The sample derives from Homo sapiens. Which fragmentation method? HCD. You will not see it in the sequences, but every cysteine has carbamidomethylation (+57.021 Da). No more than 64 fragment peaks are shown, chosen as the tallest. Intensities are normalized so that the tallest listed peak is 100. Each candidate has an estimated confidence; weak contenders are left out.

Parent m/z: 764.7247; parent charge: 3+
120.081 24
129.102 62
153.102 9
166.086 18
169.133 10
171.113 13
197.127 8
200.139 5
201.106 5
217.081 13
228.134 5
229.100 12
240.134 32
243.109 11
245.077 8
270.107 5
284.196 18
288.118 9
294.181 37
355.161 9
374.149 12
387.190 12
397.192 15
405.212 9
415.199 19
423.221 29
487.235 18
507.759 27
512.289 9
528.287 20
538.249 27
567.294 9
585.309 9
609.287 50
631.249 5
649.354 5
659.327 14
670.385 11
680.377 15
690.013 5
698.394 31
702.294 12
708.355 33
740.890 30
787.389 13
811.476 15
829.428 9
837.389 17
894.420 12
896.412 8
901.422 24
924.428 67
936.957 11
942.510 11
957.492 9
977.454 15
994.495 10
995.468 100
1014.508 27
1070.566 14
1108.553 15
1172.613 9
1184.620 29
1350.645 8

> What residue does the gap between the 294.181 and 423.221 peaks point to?
Delta = 129.040; match: glutamate (E) (residue mass 129.043).

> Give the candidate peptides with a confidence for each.
LGIPMSVLMGANIASEVADEKF (near certain, 99%)

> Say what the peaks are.
ion	m/z
y1 +F	166.09
y2 +K	294.18
y3 +E	423.22
y4 +D	538.25
y5 +A	609.29
y6 +V	708.36
y7 +E	837.39
y8 +S	924.43
y9 +A	995.47
y10 +I	1108.55
y13 +GAN	1350.65
b2 +LG	171.11
b3 +I	284.20
b5 +PM	512.29
b7 +SV	698.39
b8 +L	811.48
b9 +M	942.51
b11 +GA	1070.57
b12 +N	1184.62
y3-H2O	405.21
y9-H2O	977.45
b2-H2O	153.10
b7-H2O	680.38
int. NI-CO	200.14
int. PM-CO	201.11
int. SE	217.08
int. NI	228.13
int. PM	229.10
int. GAN	243.11
int. DE	245.08
int. ASE-H2O	270.11
int. ASE	288.12
int. MGAN	374.15
int. PMSV	415.20
int. PMSVL	528.29
int. PMSVLM	659.33
immonium F	120.08

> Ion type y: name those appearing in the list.
y1, y2, y3, y4, y5, y6, y7, y8, y9, y10 and y13.

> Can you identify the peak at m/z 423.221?
The m/z 423.221 peak is y3, meaning the last 3 residues (EKF), charge 1+.

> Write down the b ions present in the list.
b2, b3, b5, b7, b8, b9, b11 and b12.